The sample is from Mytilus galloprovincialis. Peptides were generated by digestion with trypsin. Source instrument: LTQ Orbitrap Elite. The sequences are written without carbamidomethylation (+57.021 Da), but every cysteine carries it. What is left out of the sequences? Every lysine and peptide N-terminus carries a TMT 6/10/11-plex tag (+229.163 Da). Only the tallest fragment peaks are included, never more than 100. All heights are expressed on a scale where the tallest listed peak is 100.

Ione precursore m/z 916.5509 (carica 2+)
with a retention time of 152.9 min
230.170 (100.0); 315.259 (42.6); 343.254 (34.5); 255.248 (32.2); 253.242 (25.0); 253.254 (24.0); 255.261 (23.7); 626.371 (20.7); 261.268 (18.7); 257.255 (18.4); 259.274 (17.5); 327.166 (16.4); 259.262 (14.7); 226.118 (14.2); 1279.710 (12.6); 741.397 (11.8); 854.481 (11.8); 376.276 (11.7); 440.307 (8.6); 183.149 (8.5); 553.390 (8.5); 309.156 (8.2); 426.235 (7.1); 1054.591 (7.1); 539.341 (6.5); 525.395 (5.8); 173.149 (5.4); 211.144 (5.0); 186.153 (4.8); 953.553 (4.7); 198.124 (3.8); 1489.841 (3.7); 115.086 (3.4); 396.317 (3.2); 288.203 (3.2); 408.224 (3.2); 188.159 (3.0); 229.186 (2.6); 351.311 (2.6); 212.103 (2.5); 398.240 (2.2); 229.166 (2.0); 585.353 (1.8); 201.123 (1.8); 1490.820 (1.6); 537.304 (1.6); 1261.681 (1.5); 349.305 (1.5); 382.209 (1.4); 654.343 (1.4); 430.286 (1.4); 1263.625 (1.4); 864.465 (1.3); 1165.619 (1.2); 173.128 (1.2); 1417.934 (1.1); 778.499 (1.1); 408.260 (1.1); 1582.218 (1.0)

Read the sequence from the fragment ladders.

The uncharged mass of the precursor at m/z 916.5509 (2+) is 1831.087 Da.

For the y series, read from the C-terminus and start from water plus a proton (19.018):
y1 376.276: +357.258 = K(+229.16)
y2 539.341: +163.065 = Y
y3 626.371: +87.030 = S
y4 741.397: +115.026 = D
y5 854.481: +113.084 = L/I
y6 953.553: +99.072 = V
y7 1054.591: +101.038 = T
y9 1279.710: +225.119 = perhaps P + Q (order unknown)
y11 1489.841: +210.131 = perhaps L/I + P (order unknown)
Spacing between the final y ion and MH+: 342.25 = L/I with the terminal +229.16

From the N-terminus, the b series, with one proton (1.007) as its origin:
b1 343.254: +342.247 = L/I with the terminal +229.16
b2 440.307: +97.053 = P
b3 553.390: +113.083 = L/I
b5 778.499: +225.109 = perhaps P + Q (order unknown)

That gives LPL<225.109>TVLDSYK; these steps do not settle the rest. Mass does not tell L from I, so L stands for either.

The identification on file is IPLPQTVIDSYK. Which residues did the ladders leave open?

PQ weighs 225.111, for the gap of 225.109.
Whole peptide: calculated 1831.086 Da, measured 1831.087.

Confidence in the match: very strong
Assignments: 376.276 y1; 539.341 y2; 626.371 y3; 741.397 y4; 854.481 y5; 953.553 y6; 1054.591 y7; 1279.710 y9; 1489.841 y11; 343.254 b1; 440.307 b2; 553.390 b3; 778.499 b5; 1165.619 y8-NH3; 315.259 a1; 525.395 a3; 309.156 int PQT-H2O; 327.166 int PQT; 426.235 int PQTV; 537.304 int PLPQT; 654.343 int PQTVID; 230.170 tag ion